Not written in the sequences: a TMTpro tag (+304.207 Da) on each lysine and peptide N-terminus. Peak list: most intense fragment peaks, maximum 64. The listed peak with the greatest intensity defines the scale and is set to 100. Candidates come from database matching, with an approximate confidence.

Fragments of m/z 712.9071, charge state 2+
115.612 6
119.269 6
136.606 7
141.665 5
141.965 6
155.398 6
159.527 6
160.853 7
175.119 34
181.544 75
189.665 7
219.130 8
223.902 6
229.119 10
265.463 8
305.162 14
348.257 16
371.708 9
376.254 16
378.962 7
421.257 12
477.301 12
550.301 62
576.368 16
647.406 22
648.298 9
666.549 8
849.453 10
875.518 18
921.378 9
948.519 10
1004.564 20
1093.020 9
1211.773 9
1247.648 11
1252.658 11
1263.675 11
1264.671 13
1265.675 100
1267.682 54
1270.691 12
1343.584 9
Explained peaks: 175.119 y1 +R, 421.257 y3 +VF, 550.301 y4 +E, 849.453 y7 +ALD, 948.519 y8 +V, 376.254 b1 +A, 477.301 b2 +T, 576.368 b3 +V, 647.406 b4 +A, 875.518 b6 +LD, 1004.564 b7 +E, 305.162 y2-NH3, 648.298 y5-NH3, 348.257 a1
What it could be:
* ATVALDEVFR, probability 99%
Modified residues: only the fixed ones; Formula: C58[13C]7H106N14[15N]2O19; Calculated monoisotopic mass: 1423.7996 Da; Precursor error: +0.1 ppm; Bond coverage: 7 of 9; Protein: Rab11 family-interacting protein 5 (Rab11fip5, Q8R361); Location: 127-136; Precursor neutral mass: 1423.800 Da

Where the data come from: Sample species: Mus musculus. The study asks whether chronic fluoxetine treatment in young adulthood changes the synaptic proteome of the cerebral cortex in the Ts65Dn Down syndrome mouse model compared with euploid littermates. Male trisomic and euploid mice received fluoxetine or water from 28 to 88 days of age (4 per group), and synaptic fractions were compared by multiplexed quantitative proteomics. Sample conditions: strain: Ts65Dn x B6C3F1 offspring; material: cerebral cortex synaptic fraction; extract: Triton-insoluble synaptic fraction. The digestion used trypsin. Data acquired on Orbitrap Fusion.